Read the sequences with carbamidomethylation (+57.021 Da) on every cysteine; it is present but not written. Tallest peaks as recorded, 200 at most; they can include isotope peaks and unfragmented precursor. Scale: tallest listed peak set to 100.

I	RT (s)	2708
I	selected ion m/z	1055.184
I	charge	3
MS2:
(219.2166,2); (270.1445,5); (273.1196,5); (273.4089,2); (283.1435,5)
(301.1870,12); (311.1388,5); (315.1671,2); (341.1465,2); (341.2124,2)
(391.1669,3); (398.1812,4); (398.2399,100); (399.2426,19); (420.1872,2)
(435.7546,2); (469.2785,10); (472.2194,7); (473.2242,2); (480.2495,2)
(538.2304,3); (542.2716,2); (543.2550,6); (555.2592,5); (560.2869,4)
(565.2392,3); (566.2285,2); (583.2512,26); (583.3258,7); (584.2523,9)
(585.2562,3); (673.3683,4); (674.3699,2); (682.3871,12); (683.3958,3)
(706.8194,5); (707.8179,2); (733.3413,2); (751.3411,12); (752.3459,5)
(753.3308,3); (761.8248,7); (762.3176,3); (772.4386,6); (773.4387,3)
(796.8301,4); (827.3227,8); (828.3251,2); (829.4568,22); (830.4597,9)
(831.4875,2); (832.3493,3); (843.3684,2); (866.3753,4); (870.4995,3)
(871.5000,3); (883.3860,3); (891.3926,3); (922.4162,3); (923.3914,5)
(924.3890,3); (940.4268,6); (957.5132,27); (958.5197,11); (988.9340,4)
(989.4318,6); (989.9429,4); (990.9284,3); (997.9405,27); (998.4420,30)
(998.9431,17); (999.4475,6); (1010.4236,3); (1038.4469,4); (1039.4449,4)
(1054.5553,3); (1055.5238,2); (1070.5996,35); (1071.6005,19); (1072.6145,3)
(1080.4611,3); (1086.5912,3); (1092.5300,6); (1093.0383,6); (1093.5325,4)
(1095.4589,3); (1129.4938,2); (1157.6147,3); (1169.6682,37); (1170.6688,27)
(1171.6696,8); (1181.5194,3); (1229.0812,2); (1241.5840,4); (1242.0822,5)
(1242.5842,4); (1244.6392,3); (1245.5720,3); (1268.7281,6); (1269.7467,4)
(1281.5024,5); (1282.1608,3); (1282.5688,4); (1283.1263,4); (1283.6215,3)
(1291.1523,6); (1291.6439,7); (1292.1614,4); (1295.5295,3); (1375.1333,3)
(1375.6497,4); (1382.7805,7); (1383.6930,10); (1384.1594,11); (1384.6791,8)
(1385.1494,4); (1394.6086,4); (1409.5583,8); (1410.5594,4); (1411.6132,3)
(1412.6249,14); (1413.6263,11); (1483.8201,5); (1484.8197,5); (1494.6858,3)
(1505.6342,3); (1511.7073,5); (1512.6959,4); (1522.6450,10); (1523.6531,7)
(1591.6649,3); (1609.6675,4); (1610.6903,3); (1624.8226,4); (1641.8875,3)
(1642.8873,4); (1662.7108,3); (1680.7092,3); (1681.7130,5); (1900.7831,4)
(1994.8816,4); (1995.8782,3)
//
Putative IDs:
1. FYSGQPAN(deam)GN(deam)GGEQLSATNVVIQFVNAPPGK, high
Calculated mass: 3162.5258 Da | Matched intensity: 58% | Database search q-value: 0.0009 | From protein: Putative lipoprotein YerB (yerB, A0A0D8FX20) | Location: 269-299 | Species: Ferrimicrobium acidiphilum | Residues the ladder does not order: F1-Y2, G4-Q5, P6-A7, N10-E13, P29-K31
Ion assignments: 398.2399 = y4, 1169.6682 = y11, 1070.5996 = y10, 1170.6688 = y11 iso1, 957.5132 = y9, 583.2512 = b5, 829.4568 = y8, 1071.6005 = y10 iso1, 399.2426 = y4 iso1, 751.3411 = b7, 301.1870 = y3, 682.3871 = y7, 958.5197 = y9 iso1, 469.2785 = y5, 1522.6450 = b15, 1383.6930 = y28++, 830.4597 = y8 iso1, 584.2523 = b5 iso1, 1171.6696 = y11 iso2, 1409.5583 = b14, 1382.7805 = y13, 1291.6439 = y26++ iso1, 583.3258 = y6, 1523.6531 = b15 iso1, 1268.7281 = y12, 1291.1523 = y26++, 923.3914 = b9, 752.3459 = b7 iso1, 1281.5024 = b13, 273.1196 = internal SGQ, 1484.8197 = y14 iso1, 1681.7130 = b17 iso1, 1483.8201 = y14, 283.1435 = a2, 311.1388 = b2, 555.2592 = a5, 1410.5594 = b14 iso1, 866.3753 = b8, 1642.8873 = y16 iso1, 1994.8816 = b20, 1609.6675 = b16, 1662.7108 = b17-H2O, 1505.6342 = b15-NH3, 683.3958 = y7 iso1, 1641.8875 = y16, 924.3890 = b9 iso1, 1680.7092 = b17, 585.2562 = b5 iso2, 1591.6649 = b16-H2O, 1995.8782 = b20 iso1, 565.2392 = b5-H2O, 566.2285 = b5-NH3, 315.1671 = internal TNV, 341.1465 = internal PAN(deam)G

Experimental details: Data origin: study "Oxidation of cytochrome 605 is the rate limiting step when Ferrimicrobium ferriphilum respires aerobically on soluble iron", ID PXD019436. Organism of origin: Ferrimicrobium acidiphilum DSM 19497. Sample conditions: strain: DSM 19497; material: cells. The protein sample was treated with trypsin for digestion. Instrument: Orbitrap Fusion, HCD.